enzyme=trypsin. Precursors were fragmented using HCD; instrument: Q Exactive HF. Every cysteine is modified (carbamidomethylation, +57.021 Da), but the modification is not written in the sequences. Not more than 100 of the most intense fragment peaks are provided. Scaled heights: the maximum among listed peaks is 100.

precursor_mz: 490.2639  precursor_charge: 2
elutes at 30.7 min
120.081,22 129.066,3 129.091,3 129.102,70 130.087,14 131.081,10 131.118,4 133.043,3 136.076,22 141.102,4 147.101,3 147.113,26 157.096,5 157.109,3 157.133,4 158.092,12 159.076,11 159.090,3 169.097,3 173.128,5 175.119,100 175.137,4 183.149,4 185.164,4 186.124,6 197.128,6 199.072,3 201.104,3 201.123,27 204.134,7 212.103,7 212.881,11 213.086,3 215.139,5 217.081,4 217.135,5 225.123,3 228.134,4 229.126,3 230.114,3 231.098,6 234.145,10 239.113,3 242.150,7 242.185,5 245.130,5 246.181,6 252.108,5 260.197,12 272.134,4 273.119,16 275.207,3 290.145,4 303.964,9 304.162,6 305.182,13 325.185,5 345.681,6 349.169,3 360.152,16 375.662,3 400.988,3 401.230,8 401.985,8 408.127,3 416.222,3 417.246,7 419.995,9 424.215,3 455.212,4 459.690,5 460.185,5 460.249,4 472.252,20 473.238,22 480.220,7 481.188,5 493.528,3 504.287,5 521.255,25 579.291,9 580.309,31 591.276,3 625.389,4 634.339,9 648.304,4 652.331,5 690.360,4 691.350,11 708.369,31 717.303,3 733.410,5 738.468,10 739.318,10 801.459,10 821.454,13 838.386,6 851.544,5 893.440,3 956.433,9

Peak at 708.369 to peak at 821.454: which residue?
The spacing of 113.085 matches leucine or isoleucine (L/I), whose residue mass is 113.084.

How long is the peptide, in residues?
8 amino acid residues.

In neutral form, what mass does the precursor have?
978.513 Da; that is (m/z − 1.00728) times 2.

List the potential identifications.
- SAIQYIER: 0.99

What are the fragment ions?
131.081 a2, 136.076 imm Y, 157.109 y1-H2O, 158.092 y1-NH3, 159.076 b2, 175.119 y1, 304.162 y2, 345.681 y5-H2O(2+), 417.246 y3, 580.309 y4, 690.360 y5-H2O, 708.369 y5, 821.454 y6
Another precursor seems to contribute: DLNHVCVISETGK, 3+, precursor 491.25. Ions: 147.113 y1, 204.134 y2, 305.182 y3, 480.220 b4, 521.255 y5, 579.291 b5, 634.339 y6, 733.410 y7, 739.318 b6, 838.386 b7, 893.440 y8